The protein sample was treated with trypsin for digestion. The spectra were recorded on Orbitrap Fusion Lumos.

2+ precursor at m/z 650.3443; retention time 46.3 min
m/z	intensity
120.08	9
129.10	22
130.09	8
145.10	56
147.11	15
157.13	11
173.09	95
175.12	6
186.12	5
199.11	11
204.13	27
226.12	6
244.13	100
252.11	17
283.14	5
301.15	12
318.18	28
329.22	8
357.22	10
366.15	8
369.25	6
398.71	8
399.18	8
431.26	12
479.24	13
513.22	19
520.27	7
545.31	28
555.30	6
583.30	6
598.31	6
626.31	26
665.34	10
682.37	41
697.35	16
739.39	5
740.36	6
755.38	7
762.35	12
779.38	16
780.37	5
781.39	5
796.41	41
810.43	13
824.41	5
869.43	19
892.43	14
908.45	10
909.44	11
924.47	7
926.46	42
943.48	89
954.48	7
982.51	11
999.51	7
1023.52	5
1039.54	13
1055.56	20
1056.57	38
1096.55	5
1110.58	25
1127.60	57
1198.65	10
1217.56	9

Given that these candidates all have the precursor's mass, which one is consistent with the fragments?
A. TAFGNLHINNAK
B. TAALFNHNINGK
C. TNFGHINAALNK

B, peptide TAALFNHNINGK.

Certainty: 0.99
Assigned peaks: 244.13 [b3+], 173.09 [b2+], 943.48 [y8+], 1127.60 [y10+], 145.10 [a2+], 926.46 [y8-NH3+], 796.41 [y7+], 682.37 [y6+], 1056.57 [y9+], 318.18 [y3+], 545.31 [y5+], 204.13 [y2+], 1110.58 [y10-NH3+], 129.10 [y1-H2O+], 513.22 [internal FNHN], 869.43 [b8+], 252.11 [internal NH], 779.38 [y7-NH3+], 147.11 [y1+], 1039.54 [y9-NH3+], 479.24 [internal NHNI], 301.15 [y3-NH3+], 431.26 [y4+], 982.51 [b9+], 665.34 [y6-NH3+], 1198.65 [y11+], 357.22 [b4+], 398.71 [y7++], 130.09 [y1-NH3+], 329.22 [a4+], 399.18 [internal FNH], 366.15 [internal NHN], 755.38 [b7+], 520.27 [y9-NH3++], 226.12 [b3-H2O+], 186.12 [y2-H2O+], 1096.55 [b10+]